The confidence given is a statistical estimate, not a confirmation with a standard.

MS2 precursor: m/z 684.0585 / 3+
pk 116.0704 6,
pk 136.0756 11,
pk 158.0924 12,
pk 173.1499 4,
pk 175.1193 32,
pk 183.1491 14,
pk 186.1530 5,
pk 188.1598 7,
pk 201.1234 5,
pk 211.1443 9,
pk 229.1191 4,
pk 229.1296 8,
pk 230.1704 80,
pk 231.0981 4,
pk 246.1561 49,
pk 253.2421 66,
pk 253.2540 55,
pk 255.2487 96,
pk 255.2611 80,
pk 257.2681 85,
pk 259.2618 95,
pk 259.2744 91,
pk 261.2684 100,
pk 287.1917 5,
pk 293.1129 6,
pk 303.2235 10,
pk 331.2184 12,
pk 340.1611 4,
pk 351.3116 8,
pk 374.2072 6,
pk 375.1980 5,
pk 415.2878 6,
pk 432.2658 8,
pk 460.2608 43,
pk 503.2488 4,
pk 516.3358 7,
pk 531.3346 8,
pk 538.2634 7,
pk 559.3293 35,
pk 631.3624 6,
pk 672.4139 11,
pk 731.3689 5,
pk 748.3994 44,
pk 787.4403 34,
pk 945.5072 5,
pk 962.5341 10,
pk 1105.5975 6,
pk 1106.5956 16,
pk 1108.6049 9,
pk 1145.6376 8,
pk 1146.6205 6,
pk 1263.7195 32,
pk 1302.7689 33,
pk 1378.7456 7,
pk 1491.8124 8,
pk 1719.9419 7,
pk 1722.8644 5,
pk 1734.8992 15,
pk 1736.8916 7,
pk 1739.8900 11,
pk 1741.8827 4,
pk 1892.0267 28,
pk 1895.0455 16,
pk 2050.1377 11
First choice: (tmt)-TEVLDTGK(tmt)PIYEAR
How sure: very high
Error: +1.2 ppm
Bonds covered: 11 of 13
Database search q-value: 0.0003
Protein match: Aldehyde dehydrogenase family 9 member A1 (MGAL_10B043331, A0A8B6HMG6)
Taxon: Mytilus galloprovincialis
Residues whose order the peaks leave open: T6-G7, P9-I10
Interpreted peaks: 136.0756 = immonium Y, 158.0924 = y1-NH3, 175.1193 = y1, 229.1296 = y2-NH3, 230.1704 = tag ion, 246.1561 = y2, 303.2235 = a1, 331.2184 = b1, 374.2072 = internal-PIY, 375.1980 = y3, 432.2658 = a2, 460.2608 = b2, 503.2488 = internal-PIYE, 516.3358 = internal-TGK(tmt), 531.3346 = a3, 538.2634 = y4, 559.3293 = b3, 631.3624 = internal-DTGK(tmt), 672.4139 = b4, 731.3689 = y6-NH3, 748.3994 = y6, 787.4403 = b5, 945.5072 = b7, 1263.7195 = y9, 1302.7689 = b8, 1378.7456 = y10, 1719.9419 = y13

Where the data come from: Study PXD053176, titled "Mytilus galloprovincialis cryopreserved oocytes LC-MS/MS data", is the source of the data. Species sampled: Mytilus galloprovincialis. Experimental condition: material: oocytes; multiplexed conditions: seawater control, DMSO 1.5 M, ethylene glycol 1.5 M, each cryoprotectant with flash freezing or monitored slow freezing; fraction: 4. The proteins underwent trypsin digestion. Instrument = LTQ Orbitrap Elite.